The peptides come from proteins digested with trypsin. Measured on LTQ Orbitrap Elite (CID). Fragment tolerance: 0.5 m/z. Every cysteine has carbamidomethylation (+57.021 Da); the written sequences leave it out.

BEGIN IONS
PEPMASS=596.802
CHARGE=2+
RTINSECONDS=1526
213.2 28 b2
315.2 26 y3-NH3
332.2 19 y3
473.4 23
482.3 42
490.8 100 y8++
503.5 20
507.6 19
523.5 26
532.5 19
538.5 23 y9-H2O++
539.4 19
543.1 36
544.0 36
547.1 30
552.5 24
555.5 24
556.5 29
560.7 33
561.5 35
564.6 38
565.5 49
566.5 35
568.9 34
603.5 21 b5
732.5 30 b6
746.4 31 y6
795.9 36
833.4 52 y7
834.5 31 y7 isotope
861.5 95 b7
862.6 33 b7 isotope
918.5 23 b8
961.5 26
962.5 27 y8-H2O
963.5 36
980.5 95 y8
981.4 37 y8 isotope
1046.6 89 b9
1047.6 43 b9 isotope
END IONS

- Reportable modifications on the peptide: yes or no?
  Modifications to report: none.

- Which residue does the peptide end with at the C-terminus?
  Glutamine (Q)

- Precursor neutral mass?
  1191.589 Da, calculated as (m/z − 1.00728) × 2.

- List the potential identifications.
  VLFSREEGQQ [0.99]

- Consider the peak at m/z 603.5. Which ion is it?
  You are looking at b5 at m/z 603.5, which corresponds to the first 5 residues (VLFSR), charge 1+.